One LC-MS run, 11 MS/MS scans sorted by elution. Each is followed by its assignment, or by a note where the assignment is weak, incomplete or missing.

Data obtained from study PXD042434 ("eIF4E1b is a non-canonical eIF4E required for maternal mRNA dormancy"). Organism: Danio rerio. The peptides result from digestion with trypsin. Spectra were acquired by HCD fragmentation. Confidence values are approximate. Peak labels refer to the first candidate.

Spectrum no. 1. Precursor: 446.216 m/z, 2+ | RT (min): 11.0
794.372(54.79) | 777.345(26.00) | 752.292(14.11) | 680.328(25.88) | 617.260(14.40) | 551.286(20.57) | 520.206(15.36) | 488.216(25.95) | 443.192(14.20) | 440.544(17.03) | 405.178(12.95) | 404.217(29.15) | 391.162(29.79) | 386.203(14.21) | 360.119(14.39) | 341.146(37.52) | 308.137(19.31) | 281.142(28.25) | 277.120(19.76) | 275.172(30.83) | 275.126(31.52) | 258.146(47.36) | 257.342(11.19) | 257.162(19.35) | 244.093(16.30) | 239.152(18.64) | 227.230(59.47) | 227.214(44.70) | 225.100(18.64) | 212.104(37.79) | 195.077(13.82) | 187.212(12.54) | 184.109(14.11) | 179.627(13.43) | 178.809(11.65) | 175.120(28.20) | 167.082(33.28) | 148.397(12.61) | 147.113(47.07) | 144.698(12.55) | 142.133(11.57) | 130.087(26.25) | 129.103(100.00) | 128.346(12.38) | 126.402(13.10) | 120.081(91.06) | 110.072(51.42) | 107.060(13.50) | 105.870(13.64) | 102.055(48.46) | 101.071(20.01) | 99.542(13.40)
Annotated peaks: {"147.113": "y1 +K", "275.172": "y2 +Q", "404.217": "y3 +E", "391.162": "b3 +KM(ox)D", "488.216": "b4 +P", "617.260": "b5 +E", "129.103": "y1-H2O", "130.087": "y1-NH3", "257.162": "y2-H2O", "258.146": "y2-NH3", "386.203": "y3-H2O", "101.071": "immonium Q", "102.055": "immonium E"}
Sequence: KM(ox)DPEQK
Posterior probability: 50%
Competing matches: PM(ox)TAAEQK [15%]
The evidence is split between these peptides.

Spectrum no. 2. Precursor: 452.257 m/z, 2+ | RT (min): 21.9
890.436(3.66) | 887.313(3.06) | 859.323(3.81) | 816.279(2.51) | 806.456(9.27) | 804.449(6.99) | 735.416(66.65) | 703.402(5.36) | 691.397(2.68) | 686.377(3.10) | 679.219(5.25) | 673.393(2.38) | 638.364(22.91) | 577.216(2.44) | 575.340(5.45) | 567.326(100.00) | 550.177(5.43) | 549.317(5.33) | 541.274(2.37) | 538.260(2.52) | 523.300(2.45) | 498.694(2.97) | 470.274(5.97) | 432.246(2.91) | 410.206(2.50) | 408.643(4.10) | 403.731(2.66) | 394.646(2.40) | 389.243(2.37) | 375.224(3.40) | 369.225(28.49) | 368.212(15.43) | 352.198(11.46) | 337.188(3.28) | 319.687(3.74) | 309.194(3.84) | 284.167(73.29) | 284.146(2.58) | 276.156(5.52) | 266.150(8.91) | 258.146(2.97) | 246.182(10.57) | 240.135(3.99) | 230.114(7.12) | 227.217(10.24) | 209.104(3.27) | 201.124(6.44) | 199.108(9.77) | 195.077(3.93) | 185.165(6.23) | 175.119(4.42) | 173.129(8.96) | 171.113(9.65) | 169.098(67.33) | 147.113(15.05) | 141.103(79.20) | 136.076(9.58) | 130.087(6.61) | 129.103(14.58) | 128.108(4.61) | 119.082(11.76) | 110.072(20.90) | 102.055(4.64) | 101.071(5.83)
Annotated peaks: no assignments
Sequence: unidentified

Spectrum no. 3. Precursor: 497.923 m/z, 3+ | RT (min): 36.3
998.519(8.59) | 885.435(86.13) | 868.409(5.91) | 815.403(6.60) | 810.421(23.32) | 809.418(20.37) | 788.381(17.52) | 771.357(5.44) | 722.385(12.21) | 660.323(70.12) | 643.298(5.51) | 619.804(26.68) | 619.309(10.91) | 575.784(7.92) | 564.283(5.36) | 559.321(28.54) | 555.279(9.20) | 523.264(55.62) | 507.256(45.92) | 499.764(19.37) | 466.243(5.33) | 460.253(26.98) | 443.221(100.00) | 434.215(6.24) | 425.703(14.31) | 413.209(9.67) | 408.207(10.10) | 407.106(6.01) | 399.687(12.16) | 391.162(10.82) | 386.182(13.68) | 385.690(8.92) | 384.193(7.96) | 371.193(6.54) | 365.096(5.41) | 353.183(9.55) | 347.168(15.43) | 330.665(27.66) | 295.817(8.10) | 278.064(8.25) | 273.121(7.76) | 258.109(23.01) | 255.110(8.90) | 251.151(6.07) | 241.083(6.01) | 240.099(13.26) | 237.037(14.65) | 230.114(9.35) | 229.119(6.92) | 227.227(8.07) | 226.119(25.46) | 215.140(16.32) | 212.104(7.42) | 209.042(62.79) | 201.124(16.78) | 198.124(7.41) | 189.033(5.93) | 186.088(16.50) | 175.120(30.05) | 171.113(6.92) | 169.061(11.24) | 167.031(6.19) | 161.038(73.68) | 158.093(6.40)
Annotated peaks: {"175.120": "y1 +R", "815.403": "y6", "408.207": "y6^2", "507.256": "y8^2 +PT", "575.784": "y9^2 +H", "384.193": "y9^3", "229.119": "b2 +DL", "158.093": "y1-NH3", "201.124": "a2"}
Sequence: DLLHPTPEEERR
Posterior probability: 65%

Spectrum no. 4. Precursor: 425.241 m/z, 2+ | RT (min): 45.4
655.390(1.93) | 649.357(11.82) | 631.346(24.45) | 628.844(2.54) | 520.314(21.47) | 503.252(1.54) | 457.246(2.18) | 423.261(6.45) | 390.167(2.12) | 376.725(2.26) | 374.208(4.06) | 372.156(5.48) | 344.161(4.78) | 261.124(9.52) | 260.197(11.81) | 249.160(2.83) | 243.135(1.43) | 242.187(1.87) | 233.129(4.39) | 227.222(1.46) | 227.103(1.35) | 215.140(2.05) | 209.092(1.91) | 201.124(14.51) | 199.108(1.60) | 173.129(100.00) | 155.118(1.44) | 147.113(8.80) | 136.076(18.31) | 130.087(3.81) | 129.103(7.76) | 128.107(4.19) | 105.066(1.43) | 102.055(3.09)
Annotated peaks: {"147.113": "y1 +K", "260.197": "y2 +L", "423.261": "y3 +Y", "520.314": "y4 +P", "649.357": "y5 +E", "201.124": "b2 +SI", "129.103": "y1-H2O", "130.087": "y1-NH3", "242.187": "y2-H2O", "631.346": "y5-H2O", "173.129": "a2", "199.108": "internal EP-CO", "209.092": "internal EP-H2O", "215.140": "internal IE-CO", "227.103": "internal EP", "233.129": "internal PY-CO", "243.135": "internal IE", "261.124": "internal PY", "372.156": "internal EPY-H2O", "374.208": "internal PYL", "390.167": "internal EPY", "503.252": "internal IEPY", "102.055": "immonium E", "136.076": "immonium Y"}
Sequence: SIEPYLK
Posterior probability: 90%

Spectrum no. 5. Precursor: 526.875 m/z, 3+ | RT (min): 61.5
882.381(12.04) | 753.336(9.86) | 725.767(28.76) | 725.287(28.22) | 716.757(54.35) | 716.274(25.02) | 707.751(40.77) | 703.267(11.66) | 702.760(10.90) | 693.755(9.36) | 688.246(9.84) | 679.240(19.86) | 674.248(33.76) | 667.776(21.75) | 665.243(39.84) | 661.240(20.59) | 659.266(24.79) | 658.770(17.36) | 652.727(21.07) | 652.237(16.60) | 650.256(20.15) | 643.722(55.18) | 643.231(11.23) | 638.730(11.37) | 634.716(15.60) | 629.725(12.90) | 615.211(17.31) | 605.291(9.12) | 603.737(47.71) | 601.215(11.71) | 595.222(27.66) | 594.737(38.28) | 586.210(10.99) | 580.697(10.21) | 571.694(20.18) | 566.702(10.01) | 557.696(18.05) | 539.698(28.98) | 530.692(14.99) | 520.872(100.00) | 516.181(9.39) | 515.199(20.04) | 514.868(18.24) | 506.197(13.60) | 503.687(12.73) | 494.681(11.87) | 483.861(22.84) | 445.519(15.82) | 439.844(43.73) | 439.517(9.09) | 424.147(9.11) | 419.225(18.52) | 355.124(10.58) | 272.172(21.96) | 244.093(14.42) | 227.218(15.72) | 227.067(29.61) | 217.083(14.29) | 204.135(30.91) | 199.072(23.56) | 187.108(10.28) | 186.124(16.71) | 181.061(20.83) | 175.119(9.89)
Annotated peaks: no assignments
Sequence: unidentified

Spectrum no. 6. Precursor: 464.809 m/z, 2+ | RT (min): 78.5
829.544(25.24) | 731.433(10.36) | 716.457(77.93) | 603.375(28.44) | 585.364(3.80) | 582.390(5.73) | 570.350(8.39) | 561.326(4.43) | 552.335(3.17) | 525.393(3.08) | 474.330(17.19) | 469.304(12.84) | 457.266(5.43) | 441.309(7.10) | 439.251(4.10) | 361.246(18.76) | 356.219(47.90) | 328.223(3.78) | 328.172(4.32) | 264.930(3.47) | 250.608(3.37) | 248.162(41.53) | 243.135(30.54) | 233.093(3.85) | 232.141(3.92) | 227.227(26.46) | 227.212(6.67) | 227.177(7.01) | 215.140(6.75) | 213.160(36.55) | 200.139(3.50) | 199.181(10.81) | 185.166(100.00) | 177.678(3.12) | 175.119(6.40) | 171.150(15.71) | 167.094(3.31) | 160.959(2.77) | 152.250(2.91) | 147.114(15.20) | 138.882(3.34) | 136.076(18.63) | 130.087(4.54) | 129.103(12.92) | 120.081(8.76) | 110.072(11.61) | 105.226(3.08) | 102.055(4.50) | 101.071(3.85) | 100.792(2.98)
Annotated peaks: {"147.114": "y1 +K", "248.162": "y2 +T", "361.246": "y3 +I", "474.330": "y4 +L", "603.375": "y5 +E", "716.457": "y6 +L", "829.544": "y7 +L", "213.160": "b2 +VL", "129.103": "y1-H2O", "130.087": "y1-NH3", "585.364": "y5-H2O", "185.166": "a2", "199.181": "internal LL-CO", "215.140": "internal IT", "227.177": "internal LL", "243.135": "internal LE", "328.223": "internal LIT", "356.219": "internal LLE", "457.266": "internal ELIT", "469.304": "internal LLEL", "102.055": "immonium E"}
Sequence: VLLELITK
Posterior probability: 99%

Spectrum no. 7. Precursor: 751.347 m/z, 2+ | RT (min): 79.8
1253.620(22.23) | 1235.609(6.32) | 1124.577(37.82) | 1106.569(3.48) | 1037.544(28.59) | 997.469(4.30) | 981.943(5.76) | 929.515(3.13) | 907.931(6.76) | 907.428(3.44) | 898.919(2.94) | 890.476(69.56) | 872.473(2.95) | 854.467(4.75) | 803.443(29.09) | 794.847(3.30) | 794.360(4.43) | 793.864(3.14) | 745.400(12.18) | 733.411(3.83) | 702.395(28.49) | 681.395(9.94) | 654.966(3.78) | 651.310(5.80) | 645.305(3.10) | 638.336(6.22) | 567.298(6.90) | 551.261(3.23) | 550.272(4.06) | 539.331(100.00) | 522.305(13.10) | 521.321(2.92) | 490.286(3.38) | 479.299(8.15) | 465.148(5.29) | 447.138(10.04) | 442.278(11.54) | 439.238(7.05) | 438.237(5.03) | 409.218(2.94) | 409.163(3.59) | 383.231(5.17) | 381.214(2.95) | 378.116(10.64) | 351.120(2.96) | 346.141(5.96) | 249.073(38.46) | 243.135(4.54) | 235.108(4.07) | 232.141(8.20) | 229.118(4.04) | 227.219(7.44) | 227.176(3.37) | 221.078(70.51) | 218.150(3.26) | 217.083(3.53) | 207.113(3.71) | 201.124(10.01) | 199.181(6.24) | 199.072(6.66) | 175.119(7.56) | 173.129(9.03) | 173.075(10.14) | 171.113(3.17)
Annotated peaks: no assignments
Sequence: no confident match

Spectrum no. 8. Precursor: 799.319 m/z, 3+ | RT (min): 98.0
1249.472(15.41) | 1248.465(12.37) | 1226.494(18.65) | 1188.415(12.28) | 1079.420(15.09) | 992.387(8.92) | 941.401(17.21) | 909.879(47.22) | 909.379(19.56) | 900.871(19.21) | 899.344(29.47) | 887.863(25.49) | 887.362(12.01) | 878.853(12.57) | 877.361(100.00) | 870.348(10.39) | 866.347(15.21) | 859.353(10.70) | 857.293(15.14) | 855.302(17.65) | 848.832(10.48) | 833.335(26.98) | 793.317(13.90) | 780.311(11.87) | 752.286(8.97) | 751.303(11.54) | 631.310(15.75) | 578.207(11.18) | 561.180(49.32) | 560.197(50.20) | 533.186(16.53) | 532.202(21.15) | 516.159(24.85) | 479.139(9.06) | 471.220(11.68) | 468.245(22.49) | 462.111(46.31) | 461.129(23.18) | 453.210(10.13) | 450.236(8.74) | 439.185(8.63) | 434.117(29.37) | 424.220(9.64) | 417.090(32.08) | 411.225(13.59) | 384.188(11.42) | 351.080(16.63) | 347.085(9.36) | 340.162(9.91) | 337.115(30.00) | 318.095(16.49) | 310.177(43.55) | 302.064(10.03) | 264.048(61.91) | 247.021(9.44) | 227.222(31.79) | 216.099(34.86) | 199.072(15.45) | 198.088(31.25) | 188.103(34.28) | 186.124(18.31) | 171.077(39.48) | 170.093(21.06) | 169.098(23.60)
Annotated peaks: no assignments
Sequence: no peptide assigned

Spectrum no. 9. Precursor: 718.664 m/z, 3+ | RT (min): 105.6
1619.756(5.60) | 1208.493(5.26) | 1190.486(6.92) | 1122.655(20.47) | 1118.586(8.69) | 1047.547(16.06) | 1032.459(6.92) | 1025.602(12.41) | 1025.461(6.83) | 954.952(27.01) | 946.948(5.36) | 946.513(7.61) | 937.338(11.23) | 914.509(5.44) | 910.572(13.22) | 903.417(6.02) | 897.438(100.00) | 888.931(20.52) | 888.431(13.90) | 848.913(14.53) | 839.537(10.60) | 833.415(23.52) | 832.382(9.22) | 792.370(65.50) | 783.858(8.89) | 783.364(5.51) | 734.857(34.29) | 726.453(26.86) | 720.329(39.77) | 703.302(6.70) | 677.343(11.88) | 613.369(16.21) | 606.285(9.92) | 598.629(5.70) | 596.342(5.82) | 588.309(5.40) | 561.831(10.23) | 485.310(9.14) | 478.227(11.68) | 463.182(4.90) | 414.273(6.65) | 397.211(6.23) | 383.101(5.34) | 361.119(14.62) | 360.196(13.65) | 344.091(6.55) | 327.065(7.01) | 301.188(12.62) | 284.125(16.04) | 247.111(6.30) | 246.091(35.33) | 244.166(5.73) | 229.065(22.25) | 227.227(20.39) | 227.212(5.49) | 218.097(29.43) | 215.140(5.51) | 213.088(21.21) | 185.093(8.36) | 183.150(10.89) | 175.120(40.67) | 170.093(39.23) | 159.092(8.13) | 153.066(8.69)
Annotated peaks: no assignments
Sequence: unidentified

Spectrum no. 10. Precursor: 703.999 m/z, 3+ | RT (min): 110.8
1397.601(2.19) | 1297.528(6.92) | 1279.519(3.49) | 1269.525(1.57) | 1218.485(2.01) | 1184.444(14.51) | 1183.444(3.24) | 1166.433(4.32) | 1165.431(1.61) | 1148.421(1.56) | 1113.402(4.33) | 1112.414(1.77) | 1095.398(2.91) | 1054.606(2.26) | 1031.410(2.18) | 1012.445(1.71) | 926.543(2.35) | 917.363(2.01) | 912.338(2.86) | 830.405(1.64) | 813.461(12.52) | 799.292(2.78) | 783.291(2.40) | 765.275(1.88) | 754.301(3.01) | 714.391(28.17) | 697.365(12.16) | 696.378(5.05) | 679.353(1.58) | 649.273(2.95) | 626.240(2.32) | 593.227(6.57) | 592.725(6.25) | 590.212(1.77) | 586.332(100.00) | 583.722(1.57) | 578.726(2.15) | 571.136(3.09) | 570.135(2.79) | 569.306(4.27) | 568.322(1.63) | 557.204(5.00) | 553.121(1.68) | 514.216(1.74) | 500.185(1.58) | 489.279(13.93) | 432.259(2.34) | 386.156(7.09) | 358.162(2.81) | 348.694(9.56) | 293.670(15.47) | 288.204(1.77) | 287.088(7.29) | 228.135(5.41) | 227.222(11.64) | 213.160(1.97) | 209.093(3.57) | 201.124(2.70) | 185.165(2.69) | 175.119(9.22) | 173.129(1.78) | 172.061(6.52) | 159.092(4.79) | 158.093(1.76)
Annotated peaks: no assignments
Sequence: unassigned

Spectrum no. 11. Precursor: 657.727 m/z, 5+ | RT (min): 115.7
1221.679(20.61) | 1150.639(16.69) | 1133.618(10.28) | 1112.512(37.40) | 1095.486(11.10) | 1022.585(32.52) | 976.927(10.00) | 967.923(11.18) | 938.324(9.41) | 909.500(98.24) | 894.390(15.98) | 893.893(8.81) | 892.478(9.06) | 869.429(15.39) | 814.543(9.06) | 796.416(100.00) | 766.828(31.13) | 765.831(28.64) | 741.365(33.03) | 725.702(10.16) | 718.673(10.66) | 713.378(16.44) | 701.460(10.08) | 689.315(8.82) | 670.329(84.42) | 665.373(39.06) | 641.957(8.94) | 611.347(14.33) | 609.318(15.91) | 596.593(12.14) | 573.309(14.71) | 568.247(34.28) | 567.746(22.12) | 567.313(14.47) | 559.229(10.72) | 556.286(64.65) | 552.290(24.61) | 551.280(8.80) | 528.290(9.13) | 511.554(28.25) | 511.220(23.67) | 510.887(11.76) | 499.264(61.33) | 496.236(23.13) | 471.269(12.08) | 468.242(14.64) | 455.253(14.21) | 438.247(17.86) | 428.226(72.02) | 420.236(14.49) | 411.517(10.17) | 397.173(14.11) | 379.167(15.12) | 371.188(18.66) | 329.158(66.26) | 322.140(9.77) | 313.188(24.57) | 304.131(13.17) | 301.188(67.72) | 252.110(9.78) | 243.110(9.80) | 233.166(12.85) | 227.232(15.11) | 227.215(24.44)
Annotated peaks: no assignments
Sequence: unassigned